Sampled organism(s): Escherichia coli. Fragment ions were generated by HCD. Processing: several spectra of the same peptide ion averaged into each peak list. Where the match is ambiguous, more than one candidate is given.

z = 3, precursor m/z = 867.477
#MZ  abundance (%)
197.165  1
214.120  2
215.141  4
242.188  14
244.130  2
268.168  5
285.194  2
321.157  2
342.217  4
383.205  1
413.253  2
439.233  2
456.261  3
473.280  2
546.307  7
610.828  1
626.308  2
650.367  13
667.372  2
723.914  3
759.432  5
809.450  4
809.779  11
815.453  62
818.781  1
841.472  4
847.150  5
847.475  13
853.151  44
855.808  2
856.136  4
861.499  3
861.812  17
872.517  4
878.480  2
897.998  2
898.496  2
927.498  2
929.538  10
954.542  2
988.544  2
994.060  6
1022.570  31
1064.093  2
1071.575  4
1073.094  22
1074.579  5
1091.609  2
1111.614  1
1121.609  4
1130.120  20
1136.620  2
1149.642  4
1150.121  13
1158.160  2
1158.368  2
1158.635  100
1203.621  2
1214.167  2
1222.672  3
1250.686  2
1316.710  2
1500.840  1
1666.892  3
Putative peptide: LK[Carbamyl]GNTGENLLALLEGRLDNVVYR [0.55]; alternatively [Carbamyl]-LKGNTGENLLALLEGRLDNVVYR [0.40]
Source protein: Small ribosomal subunit protein uS4 (rpsD, P0A7V8)
Residues: 82-104
Species: Escherichia coli
Marked peaks, taking the likeliest candidate:
| m/z | ion |
|---|---|
| 650.367 | y5 |
| 383.205 | y6++ |
| 878.480 | y7 |
| 1091.609 | y9 |
| 546.307 | y9++ |
| 610.828 | y10++ |
| 667.372 | y11++ |
| 723.914 | y12++ |
| 759.432 | y13++ |
| 872.517 | y15++ |
| 929.538 | y16++ |
| 994.060 | y17++ |
| 1022.570 | y18++ |
| 1073.094 | y19++ |
| 1130.120 | y20++ |
| 1158.635 | y21++ |
| 285.194 | b2 |
| 342.217 | b3 |
| 456.261 | b4 |
| 321.157 | y2-NH3 |
| 1074.579 | y9-NH3 |
| 1203.621 | y10-NH3 |
| 1316.710 | y11-NH3 |
| 1500.840 | y13-NH3 |
| 1064.093 | y19-H2O++ |
| 1121.609 | y20-NH3++ |
| 1150.121 | y21-NH3++ |
| 268.168 | b2-NH3 |
| 439.233 | b4-NH3 |
| 1136.620 | b11-H2O |
| 1250.686 | b12-NH3 |
| 861.812 | prec-NH3+++ |
| 214.120 | NV internal |